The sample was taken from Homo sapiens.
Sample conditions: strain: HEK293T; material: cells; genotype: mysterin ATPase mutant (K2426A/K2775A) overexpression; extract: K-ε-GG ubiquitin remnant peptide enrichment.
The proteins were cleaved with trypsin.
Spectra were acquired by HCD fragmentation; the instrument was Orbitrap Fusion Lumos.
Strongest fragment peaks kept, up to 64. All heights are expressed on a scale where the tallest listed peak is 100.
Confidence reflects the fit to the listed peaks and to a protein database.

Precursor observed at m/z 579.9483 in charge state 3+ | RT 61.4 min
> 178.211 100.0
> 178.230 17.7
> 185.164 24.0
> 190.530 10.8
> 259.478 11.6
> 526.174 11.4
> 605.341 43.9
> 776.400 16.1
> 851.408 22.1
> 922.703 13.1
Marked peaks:
y(5): 605.341
y(7) +MD: 851.408
a(2): 185.164
Putative peptide: LVMEDGK(gg)MDPVAYR
Confidence: tentative, 60%
Other contenders: none close
Neutral mass: 1736.823 Da